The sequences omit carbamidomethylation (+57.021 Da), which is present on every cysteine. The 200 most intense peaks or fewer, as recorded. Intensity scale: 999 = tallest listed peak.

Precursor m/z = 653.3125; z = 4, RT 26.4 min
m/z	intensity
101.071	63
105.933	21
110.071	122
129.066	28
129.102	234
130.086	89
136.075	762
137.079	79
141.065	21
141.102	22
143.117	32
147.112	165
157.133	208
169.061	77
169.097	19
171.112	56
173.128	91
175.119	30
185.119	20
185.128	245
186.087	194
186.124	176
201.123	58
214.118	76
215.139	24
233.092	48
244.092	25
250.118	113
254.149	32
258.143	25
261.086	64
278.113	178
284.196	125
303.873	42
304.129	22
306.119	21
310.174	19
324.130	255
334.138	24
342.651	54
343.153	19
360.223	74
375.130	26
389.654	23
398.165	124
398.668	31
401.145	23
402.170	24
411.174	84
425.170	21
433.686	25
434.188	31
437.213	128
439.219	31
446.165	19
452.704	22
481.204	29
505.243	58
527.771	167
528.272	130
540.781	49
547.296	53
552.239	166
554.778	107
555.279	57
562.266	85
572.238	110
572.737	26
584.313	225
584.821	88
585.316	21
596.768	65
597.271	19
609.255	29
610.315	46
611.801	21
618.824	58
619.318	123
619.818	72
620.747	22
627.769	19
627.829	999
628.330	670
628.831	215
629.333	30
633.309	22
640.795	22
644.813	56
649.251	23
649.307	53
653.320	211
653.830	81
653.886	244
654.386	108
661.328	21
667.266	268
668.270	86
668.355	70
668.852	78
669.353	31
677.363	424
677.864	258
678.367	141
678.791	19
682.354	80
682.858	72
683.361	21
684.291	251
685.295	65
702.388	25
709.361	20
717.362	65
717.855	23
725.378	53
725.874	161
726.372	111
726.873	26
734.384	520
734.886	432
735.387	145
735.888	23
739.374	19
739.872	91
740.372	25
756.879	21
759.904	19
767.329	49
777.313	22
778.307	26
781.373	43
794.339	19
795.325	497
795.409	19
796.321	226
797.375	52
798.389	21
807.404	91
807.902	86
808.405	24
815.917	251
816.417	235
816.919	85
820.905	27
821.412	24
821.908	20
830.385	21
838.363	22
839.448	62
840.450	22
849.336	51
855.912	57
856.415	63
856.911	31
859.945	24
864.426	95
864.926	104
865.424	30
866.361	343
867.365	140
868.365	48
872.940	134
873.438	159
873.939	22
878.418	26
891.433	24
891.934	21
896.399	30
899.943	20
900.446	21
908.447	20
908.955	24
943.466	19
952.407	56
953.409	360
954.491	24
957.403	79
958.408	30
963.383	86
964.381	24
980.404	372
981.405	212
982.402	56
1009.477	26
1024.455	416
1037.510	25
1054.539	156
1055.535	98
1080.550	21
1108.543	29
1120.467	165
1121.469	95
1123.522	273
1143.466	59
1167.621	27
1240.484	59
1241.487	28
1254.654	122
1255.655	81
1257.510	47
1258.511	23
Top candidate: DAHLDDQANYNVSLTNHRGENVK
Conf.: secure, 99%
Competing matches: none close
PTMs: none | Chemical formula: C108H168N36O40 | Monoisotopic mass: 2609.2219 Da | Precursor mass error: -0.4 ppm | Cleavages seen: 16 of 22 | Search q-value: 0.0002 | Protein match: Titin (TTN, Q8WZ42) | Position in protein: 13627-13649 | Organism: Homo sapiens | Residues whose order the peaks leave open: D1-H3, T15-N16, R18-E20, N21-V22
Peaks accounted for: [(101.071, "immonium Q"), (110.071, "immonium H"), (129.102, "y1-H2O"), (130.086, "y1-NH3"), (136.075, "immonium Y"), (137.079, "immonium Y isotope"), (147.112, "y1"), (169.061, "b2-H2O"), (173.128, "int SL-CO"), (186.087, "int AN"), (186.124, "int NV-CO"), (201.123, "int SL"), (214.118, "int NV"), (215.139, "int LT"), (244.092, "int DQ"), (250.118, "int NY-CO"), (278.113, "int NY"), (306.119, "b3-H2O"), (324.130, "b3"), (334.138, "b6(2+)"), (360.223, "y3"), (389.654, "b7-NH3(2+)"), (398.165, "b7(2+)"), (398.668, "b7(2+) isotope"), (425.170, "b8-NH3(2+)"), (433.686, "b8(2+)"), (437.213, "b4"), (481.204, "int HLDD"), (527.771, "y9(2+)"), (528.272, "y9(2+) isotope"), (552.239, "b5"), (572.238, "b10(2+)"), (572.737, "b10(2+) isotope"), (584.313, "y10(2+)"), (618.824, "y11-H2O(2+)"), (619.318, "y11-NH3(2+)"), (619.818, "y11-NH3(2+) isotope"), (620.747, "b11-NH3(2+)"), (627.829, "y11(2+)"), (628.330, "y11(2+) isotope"), (628.831, "y11(2+) 2nd isotope"), (629.333, "y11(2+) 3rd isotope"), (649.251, "b6-H2O"), (667.266, "b6"), (668.270, "b6 isotope"), (668.355, "y12-H2O(2+)"), (668.852, "y12-NH3(2+)"), (669.353, "y12-NH3(2+) isotope"), (677.363, "y12(2+)"), (677.864, "y12(2+) isotope"), (678.367, "y12(2+) 2nd isotope"), (678.791, "b12(2+)"), (702.388, "y6"), (725.378, "y13-H2O(2+)"), (725.874, "y13-NH3(2+)"), (726.372, "y13-NH3(2+) isotope"), (726.873, "y13-NH3(2+) 2nd isotope"), (734.384, "y13(2+)"), (734.886, "y13(2+) isotope"), (735.387, "y13(2+) 2nd isotope"), (735.888, "y13(2+) 3rd isotope"), (767.329, "a7"), (777.313, "b7-H2O"), (795.325, "b7"), (796.321, "b7 isotope"), (807.404, "y14-NH3(2+)"), (807.902, "y14-NH3(2+) isotope"), (808.405, "y14-NH3(2+) 2nd isotope"), (815.917, "y14(2+)"), (816.417, "y14(2+) isotope"), (816.919, "y14(2+) 2nd isotope"), (838.363, "a8"), (839.448, "y7"), (840.450, "y7 isotope"), (849.336, "b8-NH3"), (864.426, "y15-NH3(2+)"), (864.926, "y15-NH3(2+) isotope"), (865.424, "y15-NH3(2+) 2nd isotope"), (866.361, "b8"), (867.365, "b8 isotope"), (868.365, "b8 2nd isotope"), (872.940, "y15(2+)"), (873.438, "y15(2+) isotope"), (873.939, "y15(2+) 2nd isotope"), (899.943, "y16-NH3(2+)"), (900.446, "y16-NH3(2+) isotope"), (908.447, "y16(2+)"), (908.955, "y16(2+) isotope"), (952.407, "a9"), (963.383, "b9-NH3"), (964.381, "b9-NH3 isotope"), (980.404, "b9"), (981.405, "b9 isotope"), (982.402, "b9 2nd isotope"), (1024.455, "b18-NH3(2+)"), (1037.510, "y9-NH3"), (1054.539, "y9"), (1055.535, "y9 isotope"), (1143.466, "b10"), (1167.621, "y10"), (1240.484, "b11-NH3"), (1241.487, "b11-NH3 isotope"), (1254.654, "y11"), (1255.655, "y11 isotope"), (1257.510, "b11"), (1258.511, "b11 isotope")]

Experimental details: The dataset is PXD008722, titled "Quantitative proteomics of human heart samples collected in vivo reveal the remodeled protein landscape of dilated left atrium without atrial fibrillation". The origin of the sample is Homo sapiens. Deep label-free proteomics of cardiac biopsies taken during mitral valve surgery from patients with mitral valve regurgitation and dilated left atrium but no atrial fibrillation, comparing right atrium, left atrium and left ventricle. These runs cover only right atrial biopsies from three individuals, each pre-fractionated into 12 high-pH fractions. Sample conditions: material: right atrium biopsy; clinical group: mitral valve regurgitation; fraction: 11. The digesting enzyme was trypsin. Acquisition details: instrument Q Exactive, fragmentation HCD.